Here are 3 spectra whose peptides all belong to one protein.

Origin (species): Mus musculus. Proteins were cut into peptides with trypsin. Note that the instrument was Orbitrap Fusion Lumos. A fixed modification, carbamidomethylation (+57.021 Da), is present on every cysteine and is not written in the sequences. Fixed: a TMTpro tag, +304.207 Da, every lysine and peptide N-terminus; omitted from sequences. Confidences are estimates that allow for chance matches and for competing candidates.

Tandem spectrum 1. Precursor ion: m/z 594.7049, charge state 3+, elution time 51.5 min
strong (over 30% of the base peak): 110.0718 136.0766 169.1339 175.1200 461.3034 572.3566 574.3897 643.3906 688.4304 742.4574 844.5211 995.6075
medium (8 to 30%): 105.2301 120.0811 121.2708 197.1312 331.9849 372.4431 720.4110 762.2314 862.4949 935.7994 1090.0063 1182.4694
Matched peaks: 175.1200 -> y1, 572.3566 -> y6, 643.3906 -> y7, 742.4574 -> y8, 995.6075 -> y11, 461.3034 -> b2, 574.3897 -> b3, 688.4304 -> b4, 844.5211 -> b6
Leading candidate: VGINVGPVVAGVIGAR (99%)

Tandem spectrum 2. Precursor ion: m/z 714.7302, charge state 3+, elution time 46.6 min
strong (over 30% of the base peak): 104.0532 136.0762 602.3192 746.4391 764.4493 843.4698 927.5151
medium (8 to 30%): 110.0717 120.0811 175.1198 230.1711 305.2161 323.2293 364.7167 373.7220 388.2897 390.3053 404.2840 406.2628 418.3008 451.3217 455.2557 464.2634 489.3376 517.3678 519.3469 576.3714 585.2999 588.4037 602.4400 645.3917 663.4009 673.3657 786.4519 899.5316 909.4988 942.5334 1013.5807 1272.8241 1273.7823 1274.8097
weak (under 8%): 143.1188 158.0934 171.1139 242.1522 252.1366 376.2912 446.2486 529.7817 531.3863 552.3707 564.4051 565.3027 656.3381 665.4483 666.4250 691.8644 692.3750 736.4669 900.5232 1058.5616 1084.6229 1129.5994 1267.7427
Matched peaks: 175.1198 -> y1, 602.3192 -> y6, 673.3657 -> y7, 786.4519 -> y8, 843.4698 -> y9, 942.5334 -> y10, 1013.5807 -> y11, 1084.6229 -> y12, 406.2628 -> b1, 519.3469 -> b2, 576.3714 -> b3, 663.4009 -> b4, 764.4493 -> b5, 927.5151 -> b6, 1058.5616 -> b7, 1129.5994 -> b8, 158.0934 -> y1-NH3, 585.2999 -> y6-NH3, 656.3381 -> y7-NH3, 645.3917 -> b4-H2O, 746.4391 -> b5-H2O, 909.4988 -> b6-H2O, 143.1188 -> internal IG-CO, 171.1139 -> internal IG, 242.1522 -> internal AAV, 104.0532 -> Imm-M, 136.0762 -> Imm-Y, 305.2161 -> whole tag
Leading candidate: TIGSTYMAAVGLAPTAGTR (90%)

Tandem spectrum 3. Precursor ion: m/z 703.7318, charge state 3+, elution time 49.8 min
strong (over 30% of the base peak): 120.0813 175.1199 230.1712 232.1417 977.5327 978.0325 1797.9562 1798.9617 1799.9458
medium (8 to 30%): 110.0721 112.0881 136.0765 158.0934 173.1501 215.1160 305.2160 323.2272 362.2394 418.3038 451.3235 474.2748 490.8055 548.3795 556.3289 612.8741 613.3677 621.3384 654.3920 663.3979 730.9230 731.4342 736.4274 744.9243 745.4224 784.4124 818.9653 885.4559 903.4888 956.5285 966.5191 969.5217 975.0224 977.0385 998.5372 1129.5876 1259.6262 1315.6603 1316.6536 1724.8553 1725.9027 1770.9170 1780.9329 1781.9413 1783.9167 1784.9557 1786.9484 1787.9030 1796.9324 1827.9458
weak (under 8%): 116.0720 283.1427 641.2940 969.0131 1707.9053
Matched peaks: 175.1199 -> y1, 232.1417 -> y2, 474.2748 -> y4, 621.3384 -> y5, 784.4124 -> y6, 885.4559 -> y7, 998.5372 -> y8, 1129.5876 -> y9, 1315.6603 -> y11, 362.2394 -> b1, 490.8055 -> b4++, 556.3289 -> b5++, 612.8741 -> b6++, 663.3979 -> b7++, 744.9243 -> b8++, 158.0934 -> y1-NH3, 215.1160 -> y2-NH3, 654.3920 -> b7-H2O++, 736.4274 -> b8-NH3++, 112.0881 -> Imm-R-NH3, 120.0813 -> Imm-F, 136.0765 -> Imm-Y, 305.2160 -> whole tag, 745.4224 -> b8++ isotope, 1316.6536 -> y11 isotope
Leading candidate: GKGEMLTYFLEGR (99%)

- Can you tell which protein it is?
  Adenylate cyclase type 1 (Adcy1, O88444).

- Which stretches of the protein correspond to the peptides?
  TIGSTYMAAVGLAPTAGTR (920-938), VGINVGPVVAGVIGAR (976-991), GKGEMLTYFLEGR (1044-1056).

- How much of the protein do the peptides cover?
  48 of 1118 residues covered (4%).